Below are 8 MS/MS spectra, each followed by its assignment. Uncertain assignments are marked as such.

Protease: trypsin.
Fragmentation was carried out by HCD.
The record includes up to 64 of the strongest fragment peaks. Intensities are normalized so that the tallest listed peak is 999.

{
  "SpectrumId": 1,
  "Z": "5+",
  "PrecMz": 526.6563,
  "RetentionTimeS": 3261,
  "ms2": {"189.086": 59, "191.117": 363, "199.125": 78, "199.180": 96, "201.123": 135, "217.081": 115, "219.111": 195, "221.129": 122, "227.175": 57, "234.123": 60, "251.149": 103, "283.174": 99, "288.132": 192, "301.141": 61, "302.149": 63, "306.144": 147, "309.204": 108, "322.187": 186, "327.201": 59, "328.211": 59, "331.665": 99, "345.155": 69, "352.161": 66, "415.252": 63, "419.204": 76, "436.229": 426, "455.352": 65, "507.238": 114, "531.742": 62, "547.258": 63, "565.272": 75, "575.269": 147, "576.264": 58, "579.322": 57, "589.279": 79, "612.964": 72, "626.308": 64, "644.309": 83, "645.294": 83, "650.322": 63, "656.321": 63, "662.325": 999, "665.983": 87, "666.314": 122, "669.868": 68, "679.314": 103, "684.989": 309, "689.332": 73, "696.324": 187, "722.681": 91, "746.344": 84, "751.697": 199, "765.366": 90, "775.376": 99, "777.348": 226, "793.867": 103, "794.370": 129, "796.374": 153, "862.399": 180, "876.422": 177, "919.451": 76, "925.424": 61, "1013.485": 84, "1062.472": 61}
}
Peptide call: GTFASLSELH[Carbamidomethyl]C[Carbamidomethyl]DKLHVDPENFR (confidence 50%); alternatively GTFASLSELHC[Carbamidomethyl]D[Carbamidomethyl]KLHVDPENFR (confidence 10%); alternatively [Carbamidomethyl]-GTFASLSELHC[Carbamidomethyl]DKLHVDPENFR (confidence 5%)
The peaks do not settle the modification site.
Precursor neutral mass: 2628.245 Da
Peak identities (first sequence): 189.086 SE-CO internal; 191.117 FA-CO internal; 201.123 SL internal; 217.081 SE internal; 219.111 FA internal; 251.149 LH internal; 288.132 b3-H2O; 306.144 b3; 322.187 y2; 331.665 y5++; 352.161 HVD internal; 419.204 y3-NH3; 436.229 y3; 507.238 y8++; 547.258 y4-H2O; 565.272 y4; 575.269 y13+++; 612.964 y14+++; 644.309 y5-H2O; 645.294 y5-NH3; 662.325 y5; 684.989 y16+++; 722.681 y17+++; 751.697 y18+++; 765.366 y12++; 775.376 y19+++; 777.348 y6; 862.399 y13++; 876.422 y7; 1013.485 y8

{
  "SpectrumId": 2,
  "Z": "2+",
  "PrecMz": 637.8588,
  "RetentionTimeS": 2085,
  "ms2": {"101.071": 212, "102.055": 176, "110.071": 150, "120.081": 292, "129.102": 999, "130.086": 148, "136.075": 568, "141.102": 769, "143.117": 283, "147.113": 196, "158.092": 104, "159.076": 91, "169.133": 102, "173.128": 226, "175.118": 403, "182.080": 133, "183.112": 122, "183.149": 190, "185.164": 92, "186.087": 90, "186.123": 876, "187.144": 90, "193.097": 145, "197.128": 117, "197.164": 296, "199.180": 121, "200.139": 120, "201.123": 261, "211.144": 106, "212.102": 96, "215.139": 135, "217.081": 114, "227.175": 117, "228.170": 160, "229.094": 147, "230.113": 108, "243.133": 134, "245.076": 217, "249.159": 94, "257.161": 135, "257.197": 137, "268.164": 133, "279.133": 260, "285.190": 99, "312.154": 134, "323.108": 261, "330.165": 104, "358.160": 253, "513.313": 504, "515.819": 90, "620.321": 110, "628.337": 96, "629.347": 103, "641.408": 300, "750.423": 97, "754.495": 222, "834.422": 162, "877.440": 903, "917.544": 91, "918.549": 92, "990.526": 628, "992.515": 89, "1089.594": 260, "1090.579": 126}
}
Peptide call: EDLYLKPIQR (confidence 85%)
Share of listed intensity explained: 24% | Precursor neutral mass: 1273.703 Da | Order taken from the database: E1-D2, P7-Q9
Peak identities: 101.071 Q immonium; 102.055 a1; 136.075 Y immonium; 158.092 y1-NH3; 175.118 y1; 217.081 a2; 245.076 b2; 330.165 a3; 358.160 b3; 513.313 y4; 515.819 y8++; 629.347 p-NH3++; 641.408 y5; 754.495 y6

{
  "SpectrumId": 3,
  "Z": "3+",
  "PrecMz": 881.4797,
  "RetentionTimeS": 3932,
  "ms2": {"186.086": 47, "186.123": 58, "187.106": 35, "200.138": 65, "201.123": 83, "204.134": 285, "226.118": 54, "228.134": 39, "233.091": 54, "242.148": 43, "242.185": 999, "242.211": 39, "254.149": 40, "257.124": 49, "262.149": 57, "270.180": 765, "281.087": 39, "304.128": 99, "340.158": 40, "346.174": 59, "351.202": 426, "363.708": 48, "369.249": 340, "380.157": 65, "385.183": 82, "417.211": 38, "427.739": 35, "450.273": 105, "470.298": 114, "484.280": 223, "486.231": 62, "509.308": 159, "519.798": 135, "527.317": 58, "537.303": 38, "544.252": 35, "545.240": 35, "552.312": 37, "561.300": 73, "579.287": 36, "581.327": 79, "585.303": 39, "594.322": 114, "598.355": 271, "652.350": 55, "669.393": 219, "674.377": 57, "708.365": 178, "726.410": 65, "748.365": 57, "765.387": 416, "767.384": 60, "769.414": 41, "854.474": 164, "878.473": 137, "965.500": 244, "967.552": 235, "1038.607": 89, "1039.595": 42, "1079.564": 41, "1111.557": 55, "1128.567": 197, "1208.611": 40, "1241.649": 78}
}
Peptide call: [Carbamidomethyl]-VLVTGAAGQIAYSLLYSIGNGSVFGK (confidence 75%)
Precursor neutral mass: 2641.417 Da
Peak identities: 186.086 GQ internal; 186.123 y2-H2O; 187.106 y2-NH3; 201.123 VT internal; 204.134 y2; 242.148 QI internal; 242.185 a2; 257.124 AGQ internal; 270.180 b2; 346.174 y7-NH3++; 351.202 y3; 369.249 b3; 450.273 y4; 470.298 b4; 509.308 b5-H2O; 527.317 b5; 537.303 y5; 594.322 y6; 598.355 b6; 669.393 b7; 708.365 y7; 726.410 b8; 748.365 y8-NH3; 765.387 y8; 854.474 b9; 878.473 y9; 965.500 y10; 967.552 b10; 1128.567 y11; 1241.649 y12

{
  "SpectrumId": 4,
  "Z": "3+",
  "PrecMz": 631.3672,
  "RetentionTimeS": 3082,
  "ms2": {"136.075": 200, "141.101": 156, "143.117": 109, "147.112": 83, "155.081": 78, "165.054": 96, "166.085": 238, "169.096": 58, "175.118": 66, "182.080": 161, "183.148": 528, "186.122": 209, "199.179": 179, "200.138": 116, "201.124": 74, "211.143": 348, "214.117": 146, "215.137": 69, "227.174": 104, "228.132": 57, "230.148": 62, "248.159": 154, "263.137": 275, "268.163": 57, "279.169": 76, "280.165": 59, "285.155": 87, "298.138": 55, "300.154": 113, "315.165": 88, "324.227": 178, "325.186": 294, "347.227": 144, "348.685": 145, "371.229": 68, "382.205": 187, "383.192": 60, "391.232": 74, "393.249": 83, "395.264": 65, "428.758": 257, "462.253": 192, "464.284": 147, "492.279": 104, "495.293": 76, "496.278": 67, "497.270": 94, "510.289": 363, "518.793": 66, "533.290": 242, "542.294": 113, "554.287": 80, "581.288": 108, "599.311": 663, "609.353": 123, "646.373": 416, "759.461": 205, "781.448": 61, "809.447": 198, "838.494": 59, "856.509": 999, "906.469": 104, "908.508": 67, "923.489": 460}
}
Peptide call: [Carbamidomethyl]-KEGGLGPLNIPLLADVTK (confidence 90%)
Share of listed intensity explained: 78% | Precursor neutral mass: 1891.080 Da | Order taken from the database: G3-L5
Peak identities: 147.112 y1; 155.081 GP internal; 183.148 PL-CO internal; 186.122 b1; 199.179 LL-CO internal; 200.138 LN-CO internal; 201.124 VT internal; 211.143 PL internal; 227.174 LL internal; 228.132 LN internal; 230.148 y2-H2O; 248.159 y2; 263.137 b5-NH3++; 268.163 LGP internal; 285.155 GGLG internal; 298.138 b2-NH3; 300.154 LAD internal; 315.165 b2; 324.227 IPL internal; 325.186 PLN internal; 347.227 y3; 348.685 b7++; 371.229 y7-H2O++; 382.205 GPLN internal; 395.264 PLLA internal; 428.758 y8++; 462.253 y4; 510.289 PLLAD internal; 518.793 b10++; 533.290 y5; 542.294 b5; 599.311 b6; 609.353 PLLADV internal; 646.373 y6; 759.461 y7; 781.448 a8; 809.447 b8; 838.494 y8-H2O; 856.509 y8; 906.469 b9-NH3; 923.489 b9

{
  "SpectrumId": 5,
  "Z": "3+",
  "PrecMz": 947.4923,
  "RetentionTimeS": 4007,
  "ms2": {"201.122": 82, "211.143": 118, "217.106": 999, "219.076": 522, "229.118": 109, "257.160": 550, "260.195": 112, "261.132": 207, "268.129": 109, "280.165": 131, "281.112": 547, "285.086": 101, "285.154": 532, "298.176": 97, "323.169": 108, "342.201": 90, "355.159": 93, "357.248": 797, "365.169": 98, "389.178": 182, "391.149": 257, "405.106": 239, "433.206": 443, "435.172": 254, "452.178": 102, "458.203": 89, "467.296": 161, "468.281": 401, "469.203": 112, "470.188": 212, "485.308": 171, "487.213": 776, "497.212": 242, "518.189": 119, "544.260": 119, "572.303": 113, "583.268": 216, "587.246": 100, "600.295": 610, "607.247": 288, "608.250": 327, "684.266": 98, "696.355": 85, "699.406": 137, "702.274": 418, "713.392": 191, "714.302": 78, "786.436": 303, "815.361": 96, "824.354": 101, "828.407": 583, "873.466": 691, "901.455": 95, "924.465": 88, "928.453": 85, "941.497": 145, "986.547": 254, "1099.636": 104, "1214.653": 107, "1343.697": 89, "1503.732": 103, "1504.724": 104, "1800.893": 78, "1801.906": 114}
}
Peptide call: [Carbamidomethyl]-NLSDLIDLVPSLC[Carbamidomethyl]EDLLSSVDQPLK (confidence 60%)
Precursor neutral mass: 2839.455 Da
Peak identities: 201.122 LS internal; 211.143 PL internal; 229.118 DL internal; 257.160 a2; 260.195 y2; 268.129 b2-NH3; 280.165 PSL-H2O internal; 285.154 b2; 298.176 PSL internal; 342.201 DLI internal; 355.159 b3-NH3; 357.248 y3; 405.106 C[Carbamidomethyl]ED internal; 458.203 PSLC[Carbamidomethyl] internal; 467.296 y4-H2O; 468.281 y4-NH3; 469.203 b4-H2O; 470.188 b4-NH3; 485.308 y4; 487.213 b4; 518.189 LC[Carbamidomethyl]ED internal; 572.303 a5; 583.268 b5-NH3; 587.246 PSLC[Carbamidomethyl]E internal; 600.295 b5; 696.355 b6-NH3; 699.406 y6; 702.274 PSLC[Carbamidomethyl]ED internal; 713.392 b6; 786.436 y7; 828.407 b7; 873.466 y8; 924.465 b8-NH3; 941.497 b8; 986.547 y9; 1099.636 y10; 1214.653 y11; 1343.697 y12; 1503.732 y13; 1504.724 y13 isotope; 1800.893 y16; 1801.906 y16 isotope

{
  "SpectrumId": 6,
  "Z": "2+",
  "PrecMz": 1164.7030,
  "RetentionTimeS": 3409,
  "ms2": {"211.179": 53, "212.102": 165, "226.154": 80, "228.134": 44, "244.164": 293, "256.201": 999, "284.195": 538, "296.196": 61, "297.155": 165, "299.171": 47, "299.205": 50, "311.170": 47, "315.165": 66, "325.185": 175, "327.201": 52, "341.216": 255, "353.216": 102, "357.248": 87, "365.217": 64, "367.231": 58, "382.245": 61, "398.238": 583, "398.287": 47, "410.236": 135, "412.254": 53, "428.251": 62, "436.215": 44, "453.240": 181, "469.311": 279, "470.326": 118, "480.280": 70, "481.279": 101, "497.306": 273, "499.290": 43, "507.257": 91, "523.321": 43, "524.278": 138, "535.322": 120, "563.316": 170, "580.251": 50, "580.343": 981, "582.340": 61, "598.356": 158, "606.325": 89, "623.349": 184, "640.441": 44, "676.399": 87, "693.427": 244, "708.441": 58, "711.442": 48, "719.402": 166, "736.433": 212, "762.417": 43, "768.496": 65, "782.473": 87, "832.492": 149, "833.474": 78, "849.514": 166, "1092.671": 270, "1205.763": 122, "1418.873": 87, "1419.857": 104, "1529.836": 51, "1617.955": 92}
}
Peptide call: [Carbamidomethyl]-LLGGVTIAQGGVLPNIQAVLLPK (confidence 75%)
Precursor neutral mass: 2327.391 Da
Peak identities: 212.102 PN internal; 226.154 y2-H2O; 228.134 NI internal; 244.164 y2; 256.201 a2; 284.195 b2; 299.171 QAV internal; 315.165 GGVT internal; 325.185 LPN internal; 327.201 LGGV internal; 341.216 b3; 357.248 y3; 367.231 GVLP internal; 398.238 b4; 412.254 IQAV internal; 453.240 PNIQ internal; 469.311 a5; 470.326 y4; 497.306 b5; 524.278 PNIQA internal; 580.343 b6-H2O; 598.356 b6; 623.349 PNIQAV internal; 640.441 y6; 693.427 b7-H2O; 711.442 b7; 768.496 y7; 782.473 b8; 1092.671 y10; 1205.763 y11; 1418.873 y14; 1617.955 y16

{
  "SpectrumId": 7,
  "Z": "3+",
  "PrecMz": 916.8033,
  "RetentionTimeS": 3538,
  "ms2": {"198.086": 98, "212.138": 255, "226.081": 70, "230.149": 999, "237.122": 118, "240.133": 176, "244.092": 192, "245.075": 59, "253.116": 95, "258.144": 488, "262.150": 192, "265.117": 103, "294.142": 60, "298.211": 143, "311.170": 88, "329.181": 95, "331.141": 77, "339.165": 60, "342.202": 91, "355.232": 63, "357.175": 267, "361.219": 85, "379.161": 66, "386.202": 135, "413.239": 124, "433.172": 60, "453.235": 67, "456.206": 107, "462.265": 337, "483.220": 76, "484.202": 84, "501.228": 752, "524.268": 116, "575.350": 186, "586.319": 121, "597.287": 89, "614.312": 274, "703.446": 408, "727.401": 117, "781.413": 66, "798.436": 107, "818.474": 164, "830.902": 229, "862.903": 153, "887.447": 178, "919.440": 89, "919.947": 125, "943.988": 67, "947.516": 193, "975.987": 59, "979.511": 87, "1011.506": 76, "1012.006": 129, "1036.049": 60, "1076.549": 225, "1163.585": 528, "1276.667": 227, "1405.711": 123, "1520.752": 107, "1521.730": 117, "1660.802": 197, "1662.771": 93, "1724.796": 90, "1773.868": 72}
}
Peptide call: [Carbamidomethyl]-SLQDIIAILGM[Oxidation]DELSEEDKLTVSR (confidence 75%)
Precursor neutral mass: 2747.388 Da
Peak identities: 230.149 a2; 240.133 b2-H2O; 244.092 QD internal; 245.075 DE internal; 258.144 b2; 262.150 y2; 298.211 IIA internal; 342.202 DII internal; 355.232 AILG internal; 357.175 LQD internal; 361.219 y3; 386.202 b3; 413.239 DIIA internal; 433.172 LGM[Oxidation]D internal; 462.265 y4; 483.220 b4-H2O; 484.202 b4-NH3; 501.228 b4; 575.350 y5; 586.319 a5; 597.287 b5-NH3; 614.312 b5; 703.446 y6; 727.401 b6; 781.413 b7-NH3; 798.436 b7; 818.474 y7; 830.902 y15-CH4SO++; 862.903 y15++; 887.447 y16-CH4SO++; 919.440 y16++; 919.947 y16++ isotope; 943.988 y17-CH4SO++; 947.516 y8; 975.987 y17++; 979.511 y18-CH4SO++; 1011.506 y18++; 1012.006 y18++ isotope; 1076.549 y9; 1163.585 y10; 1276.667 y11; 1405.711 y12; 1520.752 y13; 1660.802 y15-CH4SO; 1724.796 y15

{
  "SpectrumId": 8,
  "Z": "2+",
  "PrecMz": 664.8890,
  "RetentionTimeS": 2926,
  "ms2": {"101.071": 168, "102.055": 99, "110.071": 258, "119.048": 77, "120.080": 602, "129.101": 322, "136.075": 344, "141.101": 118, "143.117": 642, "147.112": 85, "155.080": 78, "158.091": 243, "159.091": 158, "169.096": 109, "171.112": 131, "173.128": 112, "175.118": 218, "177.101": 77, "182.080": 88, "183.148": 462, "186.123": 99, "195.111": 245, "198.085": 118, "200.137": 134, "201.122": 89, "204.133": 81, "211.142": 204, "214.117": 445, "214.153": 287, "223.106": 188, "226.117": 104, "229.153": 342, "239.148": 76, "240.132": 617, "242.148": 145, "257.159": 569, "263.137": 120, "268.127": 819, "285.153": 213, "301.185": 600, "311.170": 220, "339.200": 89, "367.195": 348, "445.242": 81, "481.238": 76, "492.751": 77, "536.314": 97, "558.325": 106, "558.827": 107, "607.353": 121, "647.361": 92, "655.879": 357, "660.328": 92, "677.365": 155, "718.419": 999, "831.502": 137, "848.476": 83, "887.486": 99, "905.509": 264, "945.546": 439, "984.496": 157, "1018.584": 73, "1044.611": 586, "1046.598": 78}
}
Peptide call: VNPLGGAIALGHPL (confidence 80%)
Precursor neutral mass: 1327.763 Da
Peak identities: 110.071 H immonium; 186.123 a2; 211.142 y2-H2O; 214.117 b2; 229.153 y2; 311.170 b3; 536.314 y5; 558.325 y12++; 558.827 y12++ isotope; 607.353 y6; 655.879 p-H2O++; 905.509 y10; 945.546 b11-H2O; 1018.584 y11